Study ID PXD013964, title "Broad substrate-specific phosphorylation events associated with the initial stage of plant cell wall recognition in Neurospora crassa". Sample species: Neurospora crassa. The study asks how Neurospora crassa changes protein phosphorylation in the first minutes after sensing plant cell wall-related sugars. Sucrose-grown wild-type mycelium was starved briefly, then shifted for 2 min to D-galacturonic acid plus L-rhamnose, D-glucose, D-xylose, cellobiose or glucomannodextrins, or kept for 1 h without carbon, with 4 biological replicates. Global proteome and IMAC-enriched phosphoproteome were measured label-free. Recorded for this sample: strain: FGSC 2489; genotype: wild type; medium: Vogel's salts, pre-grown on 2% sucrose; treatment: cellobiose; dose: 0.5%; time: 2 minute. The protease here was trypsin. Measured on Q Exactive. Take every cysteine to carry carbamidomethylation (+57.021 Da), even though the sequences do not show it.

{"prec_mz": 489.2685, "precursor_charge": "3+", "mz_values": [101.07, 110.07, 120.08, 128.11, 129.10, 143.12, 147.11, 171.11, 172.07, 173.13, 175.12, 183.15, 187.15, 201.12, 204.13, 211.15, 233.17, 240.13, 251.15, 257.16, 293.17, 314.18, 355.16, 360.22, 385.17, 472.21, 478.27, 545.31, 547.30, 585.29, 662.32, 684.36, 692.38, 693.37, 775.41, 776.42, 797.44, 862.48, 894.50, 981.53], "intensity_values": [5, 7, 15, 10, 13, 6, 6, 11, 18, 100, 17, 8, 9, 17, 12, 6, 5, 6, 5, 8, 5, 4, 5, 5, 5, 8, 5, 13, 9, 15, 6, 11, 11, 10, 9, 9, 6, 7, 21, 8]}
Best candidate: SIGNISPLVLCHR
Est. probability: 0.99
Also possible: -
Intensity explained: 60%; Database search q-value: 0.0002; Organism: Neurospora crassa; Neutral mass: 1464.784 Da; Stretches of unproven order: S1-I2, G3-I5, C11-H12
Fragment assignments: 110.07 [imm H], 143.12 [internal IG-CO], 171.11 [internal IG], 172.07 [internal GN], 173.13 [a2], 175.12 [y1], 183.15 [internal PL-CO], 201.12 [b2], 211.15 [internal PL], 240.13 [b3-H2O], 355.16 [b4-NH3], 472.21 [y3], 585.29 [y4], 684.36 [y5], 797.44 [y6], 894.50 [y7], 981.53 [y8]